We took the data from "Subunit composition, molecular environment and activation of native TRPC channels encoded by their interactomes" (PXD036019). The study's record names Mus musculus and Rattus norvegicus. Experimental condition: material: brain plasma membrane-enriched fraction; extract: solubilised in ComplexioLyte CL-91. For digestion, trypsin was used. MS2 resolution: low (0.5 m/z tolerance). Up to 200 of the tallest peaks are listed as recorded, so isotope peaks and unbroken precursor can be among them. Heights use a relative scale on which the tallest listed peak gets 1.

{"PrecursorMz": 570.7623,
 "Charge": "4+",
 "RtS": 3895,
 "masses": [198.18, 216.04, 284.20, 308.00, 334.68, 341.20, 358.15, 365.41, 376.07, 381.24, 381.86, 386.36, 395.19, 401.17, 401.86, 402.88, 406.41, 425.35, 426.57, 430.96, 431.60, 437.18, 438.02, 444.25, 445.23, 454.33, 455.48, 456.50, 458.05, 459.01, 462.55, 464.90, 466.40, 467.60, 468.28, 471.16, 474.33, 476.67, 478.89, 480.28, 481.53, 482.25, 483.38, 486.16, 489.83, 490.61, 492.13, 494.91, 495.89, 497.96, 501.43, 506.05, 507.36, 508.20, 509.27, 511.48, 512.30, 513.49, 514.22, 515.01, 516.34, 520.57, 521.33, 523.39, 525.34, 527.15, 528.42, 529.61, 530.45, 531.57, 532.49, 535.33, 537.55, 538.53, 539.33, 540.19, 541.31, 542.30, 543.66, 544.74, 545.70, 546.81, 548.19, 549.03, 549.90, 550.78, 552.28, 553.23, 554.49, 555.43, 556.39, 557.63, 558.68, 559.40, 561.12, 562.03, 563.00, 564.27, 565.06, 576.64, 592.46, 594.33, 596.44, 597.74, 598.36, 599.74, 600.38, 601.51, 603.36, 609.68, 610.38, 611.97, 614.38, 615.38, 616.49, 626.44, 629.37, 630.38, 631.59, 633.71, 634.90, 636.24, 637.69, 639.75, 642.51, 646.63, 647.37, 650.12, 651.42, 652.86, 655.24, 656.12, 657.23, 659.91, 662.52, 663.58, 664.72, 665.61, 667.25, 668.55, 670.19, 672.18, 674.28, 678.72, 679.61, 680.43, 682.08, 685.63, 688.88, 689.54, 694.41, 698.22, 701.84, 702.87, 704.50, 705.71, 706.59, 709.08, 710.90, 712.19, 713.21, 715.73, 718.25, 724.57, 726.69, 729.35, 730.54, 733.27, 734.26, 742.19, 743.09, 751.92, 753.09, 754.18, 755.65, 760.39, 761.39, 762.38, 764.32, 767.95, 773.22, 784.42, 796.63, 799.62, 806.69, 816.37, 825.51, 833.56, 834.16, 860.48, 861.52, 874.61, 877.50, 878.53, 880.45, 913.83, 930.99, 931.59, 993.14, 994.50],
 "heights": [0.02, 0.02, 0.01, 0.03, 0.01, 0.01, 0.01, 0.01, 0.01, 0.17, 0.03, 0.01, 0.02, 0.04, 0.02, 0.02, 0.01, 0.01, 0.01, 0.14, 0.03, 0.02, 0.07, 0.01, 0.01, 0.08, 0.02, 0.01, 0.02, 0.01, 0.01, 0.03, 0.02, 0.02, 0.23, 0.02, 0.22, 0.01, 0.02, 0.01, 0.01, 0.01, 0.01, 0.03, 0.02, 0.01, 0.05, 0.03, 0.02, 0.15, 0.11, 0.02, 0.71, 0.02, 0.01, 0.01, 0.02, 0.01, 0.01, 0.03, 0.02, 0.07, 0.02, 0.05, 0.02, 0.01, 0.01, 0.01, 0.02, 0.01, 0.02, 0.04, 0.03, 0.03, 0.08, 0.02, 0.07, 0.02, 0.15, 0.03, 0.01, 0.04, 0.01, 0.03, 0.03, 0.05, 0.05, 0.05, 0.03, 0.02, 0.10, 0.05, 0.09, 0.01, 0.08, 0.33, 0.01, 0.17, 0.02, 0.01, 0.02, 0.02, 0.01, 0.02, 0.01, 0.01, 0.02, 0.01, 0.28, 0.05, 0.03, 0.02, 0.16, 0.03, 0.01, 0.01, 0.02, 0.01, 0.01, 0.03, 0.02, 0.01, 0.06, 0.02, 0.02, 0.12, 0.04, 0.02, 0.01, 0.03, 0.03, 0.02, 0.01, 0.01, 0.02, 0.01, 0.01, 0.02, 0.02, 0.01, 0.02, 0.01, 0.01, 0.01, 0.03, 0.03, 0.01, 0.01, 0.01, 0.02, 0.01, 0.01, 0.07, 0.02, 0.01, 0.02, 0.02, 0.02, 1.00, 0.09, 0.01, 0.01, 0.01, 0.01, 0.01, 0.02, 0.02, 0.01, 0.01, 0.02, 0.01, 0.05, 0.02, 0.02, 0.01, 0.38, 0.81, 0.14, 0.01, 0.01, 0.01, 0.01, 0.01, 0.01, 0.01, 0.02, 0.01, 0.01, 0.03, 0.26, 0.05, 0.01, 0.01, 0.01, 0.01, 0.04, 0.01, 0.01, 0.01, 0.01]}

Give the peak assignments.
454.33 y4, 614.38 y5 +C[+57.0215], 761.39 y6 +F, 381.24 y6²⁺, 860.48 y7 +V, 430.96 y7²⁺, 468.28 b4, 603.36 b10²⁺, 646.63 b11²⁺ +S, 710.90 b12²⁺ +Q, 474.33 b12³⁺, 760.39 b13²⁺ +V, 507.36 b13³⁺, 556.39 b14³⁺ +F, 712.19 b18³⁺, 552.28 b5-NH3, 455.48 y4 13C, 615.38 y5 13C, 762.38 y6 13C, 861.52 y7 13C

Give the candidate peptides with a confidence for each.
SDKHTVMDMC[+57.0215]SQVFC[+57.0215]PPLK
Estimated confidence: almost certain, 99%
Next best: none in contention